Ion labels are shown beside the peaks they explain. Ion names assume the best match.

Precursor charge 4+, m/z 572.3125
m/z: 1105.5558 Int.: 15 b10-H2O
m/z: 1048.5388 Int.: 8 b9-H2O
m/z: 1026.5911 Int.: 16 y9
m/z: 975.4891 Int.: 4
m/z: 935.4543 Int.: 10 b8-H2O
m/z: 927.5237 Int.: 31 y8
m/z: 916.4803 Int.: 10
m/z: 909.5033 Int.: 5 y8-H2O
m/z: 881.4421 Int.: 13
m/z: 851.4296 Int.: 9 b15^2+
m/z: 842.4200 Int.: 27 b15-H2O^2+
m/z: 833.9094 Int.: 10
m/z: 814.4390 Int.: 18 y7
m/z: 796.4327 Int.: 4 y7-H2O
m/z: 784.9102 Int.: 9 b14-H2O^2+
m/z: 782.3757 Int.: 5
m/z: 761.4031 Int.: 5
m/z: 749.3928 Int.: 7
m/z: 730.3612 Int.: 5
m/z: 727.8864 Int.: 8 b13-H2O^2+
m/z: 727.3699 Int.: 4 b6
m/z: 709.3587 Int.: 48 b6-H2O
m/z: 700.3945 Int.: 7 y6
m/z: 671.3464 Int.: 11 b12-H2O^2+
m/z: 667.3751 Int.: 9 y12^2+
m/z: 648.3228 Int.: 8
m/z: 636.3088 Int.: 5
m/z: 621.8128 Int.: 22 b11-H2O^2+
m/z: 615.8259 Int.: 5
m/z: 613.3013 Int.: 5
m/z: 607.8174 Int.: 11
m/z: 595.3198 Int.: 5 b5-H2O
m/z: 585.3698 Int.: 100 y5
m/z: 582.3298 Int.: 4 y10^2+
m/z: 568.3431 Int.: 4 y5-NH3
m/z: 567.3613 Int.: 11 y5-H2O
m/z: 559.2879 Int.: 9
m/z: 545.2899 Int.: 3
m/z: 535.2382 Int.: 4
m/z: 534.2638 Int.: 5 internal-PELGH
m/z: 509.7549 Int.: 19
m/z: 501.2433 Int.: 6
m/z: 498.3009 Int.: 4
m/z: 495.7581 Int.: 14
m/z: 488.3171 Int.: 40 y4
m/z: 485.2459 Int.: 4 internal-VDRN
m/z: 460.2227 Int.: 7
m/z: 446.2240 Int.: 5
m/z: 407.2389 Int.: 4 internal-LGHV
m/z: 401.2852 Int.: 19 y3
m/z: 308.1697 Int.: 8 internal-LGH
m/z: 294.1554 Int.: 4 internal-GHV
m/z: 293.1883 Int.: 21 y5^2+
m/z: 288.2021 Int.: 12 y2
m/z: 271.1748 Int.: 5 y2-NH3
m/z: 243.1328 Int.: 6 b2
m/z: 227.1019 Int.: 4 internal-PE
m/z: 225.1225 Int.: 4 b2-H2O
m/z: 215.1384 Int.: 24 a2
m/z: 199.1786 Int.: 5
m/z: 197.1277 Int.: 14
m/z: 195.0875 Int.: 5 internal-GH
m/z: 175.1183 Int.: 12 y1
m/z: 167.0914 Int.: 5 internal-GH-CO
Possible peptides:
#1 ELVDRNPELGHVLNDPSILR (99%)
PTMs: none
Elemental formula: C99H164N30O32
Error: +3.5 ppm
Intensity explained: 75%
Observed mass: 2285.221 Da
Residues whose order the peaks leave open: E1-L2, V3-N6, P7-E8, L9-G10

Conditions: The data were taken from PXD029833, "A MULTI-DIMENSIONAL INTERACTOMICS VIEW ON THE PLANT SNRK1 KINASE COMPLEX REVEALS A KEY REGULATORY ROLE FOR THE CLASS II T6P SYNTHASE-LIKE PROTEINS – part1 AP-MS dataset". Organism(s): Arabidopsis thaliana. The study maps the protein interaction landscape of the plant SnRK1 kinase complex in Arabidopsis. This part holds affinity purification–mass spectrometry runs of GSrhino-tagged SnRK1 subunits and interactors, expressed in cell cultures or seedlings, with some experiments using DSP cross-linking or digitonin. Digestion of the proteins employed trypsin.